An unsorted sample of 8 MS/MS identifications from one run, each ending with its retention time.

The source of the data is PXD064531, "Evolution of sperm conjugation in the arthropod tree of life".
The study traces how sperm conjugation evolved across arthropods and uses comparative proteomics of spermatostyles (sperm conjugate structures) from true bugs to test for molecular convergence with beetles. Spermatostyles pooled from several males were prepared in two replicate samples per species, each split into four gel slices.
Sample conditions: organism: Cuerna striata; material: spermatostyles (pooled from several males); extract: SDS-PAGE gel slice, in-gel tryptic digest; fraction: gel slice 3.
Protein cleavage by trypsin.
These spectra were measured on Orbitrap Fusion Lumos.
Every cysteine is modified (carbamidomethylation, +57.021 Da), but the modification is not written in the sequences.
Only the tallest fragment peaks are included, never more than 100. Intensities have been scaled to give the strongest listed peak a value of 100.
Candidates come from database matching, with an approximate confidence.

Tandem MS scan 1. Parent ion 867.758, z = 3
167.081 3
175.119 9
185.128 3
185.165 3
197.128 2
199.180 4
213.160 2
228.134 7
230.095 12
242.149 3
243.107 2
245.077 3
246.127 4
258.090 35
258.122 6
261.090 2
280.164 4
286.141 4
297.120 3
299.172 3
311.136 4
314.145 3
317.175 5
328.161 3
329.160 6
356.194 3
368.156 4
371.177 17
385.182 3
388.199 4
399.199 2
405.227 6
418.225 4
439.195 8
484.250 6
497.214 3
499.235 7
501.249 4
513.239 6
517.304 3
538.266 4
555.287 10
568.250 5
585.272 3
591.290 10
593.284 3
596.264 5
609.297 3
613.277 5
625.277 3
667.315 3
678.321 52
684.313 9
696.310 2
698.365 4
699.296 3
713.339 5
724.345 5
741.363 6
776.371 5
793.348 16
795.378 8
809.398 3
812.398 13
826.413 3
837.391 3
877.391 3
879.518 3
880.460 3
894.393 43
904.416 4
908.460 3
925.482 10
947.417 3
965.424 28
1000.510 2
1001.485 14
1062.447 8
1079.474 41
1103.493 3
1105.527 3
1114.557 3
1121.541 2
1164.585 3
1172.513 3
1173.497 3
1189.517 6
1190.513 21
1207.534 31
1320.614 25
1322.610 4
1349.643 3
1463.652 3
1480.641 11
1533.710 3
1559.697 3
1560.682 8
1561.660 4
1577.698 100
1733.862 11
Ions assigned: 175.119 (y(1)), 405.227 (y(3)), 591.290 (y(5)), 678.321 (y(6)), 793.348 (y(7)), 894.393 (y(8)), 965.424 (y(9)), 1079.474 (y(10)), 1207.534 (y(11)), 1320.614 (y(12)), 1480.641 (y(13)), 1577.698 (y(14)), 228.134 (b(2)), 299.172 (b(3)), 484.250 (b(5)), 555.287 (b(6)), 741.363 (b(7)), 812.398 (b(8)), 925.482 (b(9)), 388.199 (y(3)-17), 947.417 (y(9)-18), 1062.447 (y(10)-17), 1189.517 (y(11)-18), 1190.513 (y(11)-17), 1559.697 (y(14)-18), 1560.682 (y(14)-17), 538.266 (b(6)-17), 724.345 (b(7)-17), 795.378 (b(8)-17), 908.460 (b(9)-17), 185.128 (int. AL), 185.165 (int. LV-28), 197.128 (int. VP), 213.160 (int. LV), 230.095 (int. PC-28), 242.149 (int. IQ), 243.107 (int. QN), 258.090 (int. PC), 258.122 (int. AW), 261.090 (int. EM), 314.145 (int. QAN), 328.161 (int. ANAA), 329.160 (int. AAW), 356.194 (int. IQN), 385.182 (int. QANA), 613.277 (int. PCIQN), 684.313 (int. PCIQNA)
Leading candidate: VQANAAWALVPCIQNATDSGEMVR (prob. 99%)
Recorded at 99.6 min

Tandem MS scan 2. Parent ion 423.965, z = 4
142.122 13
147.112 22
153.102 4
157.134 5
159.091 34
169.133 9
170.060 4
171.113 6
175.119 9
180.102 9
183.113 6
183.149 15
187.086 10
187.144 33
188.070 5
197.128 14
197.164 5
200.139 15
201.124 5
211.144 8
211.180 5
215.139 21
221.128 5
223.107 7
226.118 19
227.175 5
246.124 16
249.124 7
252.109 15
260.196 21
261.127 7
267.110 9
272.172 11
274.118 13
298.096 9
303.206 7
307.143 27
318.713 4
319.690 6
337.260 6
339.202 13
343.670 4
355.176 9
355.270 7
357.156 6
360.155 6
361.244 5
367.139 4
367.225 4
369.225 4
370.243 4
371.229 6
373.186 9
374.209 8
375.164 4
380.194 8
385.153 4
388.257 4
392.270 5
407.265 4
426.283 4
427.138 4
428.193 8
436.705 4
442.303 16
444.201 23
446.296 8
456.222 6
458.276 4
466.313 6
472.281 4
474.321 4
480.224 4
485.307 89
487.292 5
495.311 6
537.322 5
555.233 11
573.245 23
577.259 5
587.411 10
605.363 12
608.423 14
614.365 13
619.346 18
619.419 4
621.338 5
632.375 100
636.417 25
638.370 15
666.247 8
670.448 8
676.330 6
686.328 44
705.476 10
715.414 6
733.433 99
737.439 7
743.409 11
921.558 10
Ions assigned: 147.112 (y(1)), 307.143 (y(2)), 444.201 (y(3)), 573.245 (y(4)), 686.328 (y(5)), 343.670 (y(5)^2), 436.705 (y(6)^2), 480.224 (y(7)^2), 355.270 (b(3)), 442.303 (b(4)), 605.363 (b(5)), 555.233 (y(4)-18), 428.193 (y(6)-17^2), 337.260 (b(3)-18), 169.133 (b(3)-18^2), 380.194 (int. LEH), 427.138 (int. EHC), 159.091 (W immonium)
Leading candidate: KLISYESWLEHCK (prob. 99%)
Recorded at 70.6 min

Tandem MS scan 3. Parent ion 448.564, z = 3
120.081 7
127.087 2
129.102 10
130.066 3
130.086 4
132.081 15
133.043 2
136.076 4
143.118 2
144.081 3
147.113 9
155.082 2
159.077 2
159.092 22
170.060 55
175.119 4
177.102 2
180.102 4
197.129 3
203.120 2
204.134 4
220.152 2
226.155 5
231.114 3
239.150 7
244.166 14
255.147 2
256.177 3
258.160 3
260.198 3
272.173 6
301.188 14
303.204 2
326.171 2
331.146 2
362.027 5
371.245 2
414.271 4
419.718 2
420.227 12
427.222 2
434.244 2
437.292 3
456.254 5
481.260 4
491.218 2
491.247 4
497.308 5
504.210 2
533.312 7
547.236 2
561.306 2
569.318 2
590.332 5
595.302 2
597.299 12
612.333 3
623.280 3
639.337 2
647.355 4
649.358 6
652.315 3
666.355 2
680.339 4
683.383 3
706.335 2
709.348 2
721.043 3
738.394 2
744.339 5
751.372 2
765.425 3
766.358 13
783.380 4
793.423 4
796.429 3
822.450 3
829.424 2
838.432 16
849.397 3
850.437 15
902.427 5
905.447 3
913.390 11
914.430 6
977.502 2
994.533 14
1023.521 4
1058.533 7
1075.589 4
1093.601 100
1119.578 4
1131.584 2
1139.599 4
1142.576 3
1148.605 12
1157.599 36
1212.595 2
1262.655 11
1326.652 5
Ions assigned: 147.113 (y(1)), 244.166 (y(2)), 301.188 (y(3)), 414.271 (y(4)), 561.306 (y(5)), 902.427 (y(8)), 1058.533 (y(9)), 1157.599 (y(10)), 783.380 (b(6)), 129.102 (y(1)-18), 130.086 (y(1)-17), 226.155 (y(2)-18), 497.308 (y(5)-64), 612.333 (y(6)-64), 838.432 (y(8)-64), 994.533 (y(9)-64), 1093.601 (y(10)-64), 1139.599 (y(10)-18), 766.358 (b(6)-17), 913.390 (b(7)-17), 258.160 (a(2)), 159.092 (W immonium)
Leading candidate: WVRPEDM[+15.9949]LGPK (prob. 99%)
Recorded at 51.1 min

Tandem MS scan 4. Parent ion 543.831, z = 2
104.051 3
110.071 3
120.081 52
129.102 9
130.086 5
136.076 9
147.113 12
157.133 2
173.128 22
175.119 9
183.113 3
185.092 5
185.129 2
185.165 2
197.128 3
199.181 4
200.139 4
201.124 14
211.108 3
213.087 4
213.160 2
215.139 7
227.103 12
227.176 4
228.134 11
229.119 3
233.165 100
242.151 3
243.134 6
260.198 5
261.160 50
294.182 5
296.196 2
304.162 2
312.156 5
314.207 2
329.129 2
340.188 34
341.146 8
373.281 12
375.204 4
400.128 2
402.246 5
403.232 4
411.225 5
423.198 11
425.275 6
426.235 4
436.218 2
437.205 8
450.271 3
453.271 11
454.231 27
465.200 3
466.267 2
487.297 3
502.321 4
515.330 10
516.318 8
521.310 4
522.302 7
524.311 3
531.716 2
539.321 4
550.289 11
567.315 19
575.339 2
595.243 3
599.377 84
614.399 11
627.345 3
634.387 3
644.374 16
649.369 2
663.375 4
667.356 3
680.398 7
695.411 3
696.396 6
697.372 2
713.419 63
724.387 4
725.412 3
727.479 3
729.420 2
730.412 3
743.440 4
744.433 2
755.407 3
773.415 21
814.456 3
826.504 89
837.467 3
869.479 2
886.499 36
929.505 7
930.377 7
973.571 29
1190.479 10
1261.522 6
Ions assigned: 147.113 (y(1)), 260.198 (y(2)), 373.281 (y(3)), 502.321 (y(4)), 599.377 (y(5)), 713.419 (y(6)), 826.504 (y(7)), 973.571 (y(8)), 261.160 (b(2)), 129.102 (y(1)-18), 130.086 (y(1)-17), 695.411 (y(6)-18), 696.396 (y(6)-17), 233.165 (a(2)), 200.139 (int. IN-28), 215.139 (int. EL-28), 227.103 (int. PE), 228.134 (int. IN), 243.134 (int. EL), 340.188 (int. PEL), 341.146 (int. NPE), 375.204 (int. FIN), 453.271 (int. PELI), 454.231 (int. INPE), 120.081 (F immonium)
Leading candidate: LFINPELIK (prob. 99%)
Probably mixed in: ILSSQGIDAEVINLR (3+), giving 175.119 (y(1)), 227.176 (b(2)), 314.207 (b(3)), 402.246 (y(3)), 515.330 (y(4)), 614.399 (y(5)), 743.440 (y(6)), 929.505 (y(8))
Recorded at 85.0 min

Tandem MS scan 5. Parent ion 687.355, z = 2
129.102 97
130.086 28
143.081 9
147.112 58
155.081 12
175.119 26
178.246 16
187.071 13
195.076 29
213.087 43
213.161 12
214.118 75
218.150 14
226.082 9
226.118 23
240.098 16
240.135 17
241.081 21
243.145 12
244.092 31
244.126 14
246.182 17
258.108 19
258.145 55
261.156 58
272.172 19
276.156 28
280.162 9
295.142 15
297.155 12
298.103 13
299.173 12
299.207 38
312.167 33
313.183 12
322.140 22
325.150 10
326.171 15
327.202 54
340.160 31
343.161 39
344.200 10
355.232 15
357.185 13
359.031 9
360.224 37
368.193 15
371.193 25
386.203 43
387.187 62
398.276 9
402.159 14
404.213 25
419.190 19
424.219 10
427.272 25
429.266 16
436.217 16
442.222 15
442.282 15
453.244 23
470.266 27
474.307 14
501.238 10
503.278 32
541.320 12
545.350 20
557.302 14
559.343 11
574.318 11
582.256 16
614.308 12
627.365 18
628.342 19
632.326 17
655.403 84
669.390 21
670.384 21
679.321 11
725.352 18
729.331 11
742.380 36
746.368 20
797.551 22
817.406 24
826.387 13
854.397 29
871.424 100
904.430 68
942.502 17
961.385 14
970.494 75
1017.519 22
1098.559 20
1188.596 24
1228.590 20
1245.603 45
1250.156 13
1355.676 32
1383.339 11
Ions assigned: 147.112 (y(1)), 276.156 (y(2)), 404.213 (y(3)), 503.278 (y(4)), 632.326 (y(5)), 746.368 (y(6)), 817.406 (y(7)), 904.430 (y(8)), 1017.519 (y(9)), 1188.596 (y(11)), 1245.603 (y(12)), 243.145 (b(3)), 357.185 (b(4)), 470.266 (b(5)), 557.302 (b(6)), 628.342 (b(7)), 742.380 (b(8)), 871.424 (b(9)), 436.217 (b(9)^2), 970.494 (b(10)), 1098.559 (b(11)), 614.308 (b(12)^2), 129.102 (y(1)-18), 130.086 (y(1)-17), 258.145 (y(2)-18), 386.203 (y(3)-18), 387.187 (y(3)-17), 729.331 (y(6)-17), 1228.590 (y(12)-17), 226.118 (b(3)-17), 340.160 (b(4)-17), 453.244 (b(5)-17), 725.352 (b(8)-17), 854.397 (b(9)-17), 942.502 (a(10)), 226.082 (int. NE-18), 240.098 (int. QE-18), 244.092 (int. NE), 258.108 (int. QE), 325.150 (int. NEV-18), 343.161 (int. NEV), 402.159 (int. SANE)
Leading candidate: KGGNLSANEVQEK (prob. 99%)
Recorded at 27.2 min

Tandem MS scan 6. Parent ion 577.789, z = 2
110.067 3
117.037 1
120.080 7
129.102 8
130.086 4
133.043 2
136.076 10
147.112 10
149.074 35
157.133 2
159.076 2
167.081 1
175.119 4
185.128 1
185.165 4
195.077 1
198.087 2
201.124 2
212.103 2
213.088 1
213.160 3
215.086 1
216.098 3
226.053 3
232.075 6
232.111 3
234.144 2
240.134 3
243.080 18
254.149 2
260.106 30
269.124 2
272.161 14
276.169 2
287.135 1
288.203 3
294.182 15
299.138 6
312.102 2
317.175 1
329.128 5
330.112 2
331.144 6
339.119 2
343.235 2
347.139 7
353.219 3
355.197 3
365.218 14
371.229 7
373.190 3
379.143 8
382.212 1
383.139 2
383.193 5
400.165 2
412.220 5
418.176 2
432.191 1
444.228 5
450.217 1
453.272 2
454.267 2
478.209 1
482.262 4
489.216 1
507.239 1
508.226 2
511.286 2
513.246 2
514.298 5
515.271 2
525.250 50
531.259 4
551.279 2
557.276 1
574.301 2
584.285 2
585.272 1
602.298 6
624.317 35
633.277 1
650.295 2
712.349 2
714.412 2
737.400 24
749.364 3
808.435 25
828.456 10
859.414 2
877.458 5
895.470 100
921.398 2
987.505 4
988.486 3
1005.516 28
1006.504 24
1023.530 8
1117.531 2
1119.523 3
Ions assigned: 147.112 (y(1)), 294.182 (y(2)), 365.218 (y(3)), 525.250 (y(4)), 624.317 (y(5)), 737.400 (y(6)), 808.435 (y(7)), 895.470 (y(8)), 1023.530 (y(9)), 260.106 (b(2)), 347.139 (b(3)), 418.176 (b(4)), 531.259 (b(5)), 129.102 (y(1)-18), 130.086 (y(1)-17), 276.169 (y(2)-18), 507.239 (y(4)-18), 508.226 (y(4)-17), 877.458 (y(8)-18), 1005.516 (y(9)-18), 1006.504 (y(9)-17), 243.080 (b(2)-17), 329.128 (b(3)-18), 330.112 (b(3)-17), 400.165 (b(4)-18), 513.246 (b(5)-18), 232.111 (a(2)), 157.133 (int. AL-28), 159.076 (int. SA), 185.128 (int. AL), 185.165 (int. LV-28), 198.087 (int. QS-18), 213.160 (int. LV), 216.098 (int. QS), 232.075 (int. CA), 254.149 (int. SAL-18), 269.124 (int. QSA-18), 272.161 (int. SAL), 287.135 (int. QSA), 331.144 (int. VCA), 371.229 (int. SALV), 373.190 (int. LVC), 379.143 (int. CAF), 444.228 (int. ALVC), 478.209 (int. VCAF), 120.080 (F immonium), 133.043 (C(cam) immonium)
Leading candidate: MQSALVCAFK (prob. 99%)
Recorded at 67.0 min

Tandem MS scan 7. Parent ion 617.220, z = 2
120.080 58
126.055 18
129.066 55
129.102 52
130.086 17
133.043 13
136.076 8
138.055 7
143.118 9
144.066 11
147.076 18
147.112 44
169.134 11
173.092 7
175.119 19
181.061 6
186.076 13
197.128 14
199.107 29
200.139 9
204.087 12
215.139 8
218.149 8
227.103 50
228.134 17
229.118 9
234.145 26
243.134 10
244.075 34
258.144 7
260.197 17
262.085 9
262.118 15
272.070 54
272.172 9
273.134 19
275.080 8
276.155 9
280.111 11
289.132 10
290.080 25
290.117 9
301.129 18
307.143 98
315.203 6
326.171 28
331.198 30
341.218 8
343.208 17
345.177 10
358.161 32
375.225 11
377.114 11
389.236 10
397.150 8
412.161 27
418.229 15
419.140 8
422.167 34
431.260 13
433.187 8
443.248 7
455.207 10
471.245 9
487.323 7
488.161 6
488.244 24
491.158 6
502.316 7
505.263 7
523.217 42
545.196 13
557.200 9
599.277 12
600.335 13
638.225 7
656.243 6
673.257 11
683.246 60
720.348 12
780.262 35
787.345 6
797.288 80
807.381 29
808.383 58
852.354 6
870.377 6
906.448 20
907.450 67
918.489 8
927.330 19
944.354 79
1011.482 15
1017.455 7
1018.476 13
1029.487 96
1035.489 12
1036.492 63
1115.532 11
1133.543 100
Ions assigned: 147.112 (y(1)), 307.143 (y(2)), 422.167 (y(3)), 523.217 (y(4)), 683.246 (y(5)), 797.288 (y(6)), 944.354 (y(7)), 290.080 (b(2)), 129.102 (y(1)-18), 130.086 (y(1)-17), 289.132 (y(2)-18), 290.117 (y(2)-17), 780.262 (y(6)-17), 927.330 (y(7)-17), 272.070 (b(2)-18), 419.140 (b(3)-18), 262.085 (a(2)), 377.114 (int. CTD), 120.080 (F immonium), 133.043 (C(cam) immonium)
Leading candidate: ECFNCTDCK (prob. 99%)
Probably mixed in: VPEVSSQSSPSK (2+), giving 197.128 (b(2)), 234.145 (y(2)), 326.171 (b(3)), 331.198 (y(3)), 418.229 (y(4)), 505.263 (y(5)), 720.348 (y(7)), 807.381 (y(8)), 906.448 (y(9)), 1035.489 (y(10))
Recorded at 32.6 min

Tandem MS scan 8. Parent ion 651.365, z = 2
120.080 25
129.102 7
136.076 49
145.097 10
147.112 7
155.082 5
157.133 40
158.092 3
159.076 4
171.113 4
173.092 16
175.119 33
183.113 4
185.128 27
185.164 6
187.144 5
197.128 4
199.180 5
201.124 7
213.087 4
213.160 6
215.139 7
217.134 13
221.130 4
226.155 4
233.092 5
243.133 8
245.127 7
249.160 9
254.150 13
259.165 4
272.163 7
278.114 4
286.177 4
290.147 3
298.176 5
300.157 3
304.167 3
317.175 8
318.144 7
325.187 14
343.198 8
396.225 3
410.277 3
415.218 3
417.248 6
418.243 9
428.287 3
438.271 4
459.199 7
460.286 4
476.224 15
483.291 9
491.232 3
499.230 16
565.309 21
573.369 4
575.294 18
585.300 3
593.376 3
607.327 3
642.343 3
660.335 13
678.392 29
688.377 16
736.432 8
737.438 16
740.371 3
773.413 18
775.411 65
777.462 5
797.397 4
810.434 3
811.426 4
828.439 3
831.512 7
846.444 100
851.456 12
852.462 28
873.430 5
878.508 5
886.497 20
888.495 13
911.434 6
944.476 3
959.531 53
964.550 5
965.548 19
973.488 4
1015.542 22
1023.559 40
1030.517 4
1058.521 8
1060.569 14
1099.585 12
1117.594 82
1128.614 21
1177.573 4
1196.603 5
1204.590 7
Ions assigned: 175.119 (y(1)), 290.147 (y(2)), 476.224 (y(3)), 575.294 (y(4)), 688.377 (y(5)), 775.411 (y(6)), 846.444 (y(7)), 959.531 (y(8)), 1060.569 (y(9)), 1117.594 (y(10)), 185.128 (b(2)), 343.198 (b(4)), 158.092 (y(1)-17), 459.199 (y(3)-17), 828.439 (y(7)-18), 415.218 (y(7)-17^2), 1099.585 (y(10)-18), 607.327 (y(11)-17^2), 325.187 (b(4)-18), 438.271 (b(5)-18), 157.133 (a(2)), 159.076 (int. GT), 171.113 (int. LG), 183.113 (int. SL-18), 185.164 (int. LV-28), 187.144 (int. TL-28), 197.128 (int. TL-18), 201.124 (int. SL), 213.160 (int. LV), 215.139 (int. TL), 286.177 (int. TLA)
Leading candidate: ALGTLASLVWDR (prob. 99%)
Probably mixed in: ATYLDYLTALR (2+), giving 173.092 (b(2)), 460.286 (y(4)), 573.369 (y(5)), 736.432 (y(6)), 964.550 (y(8))
Recorded at 101.2 min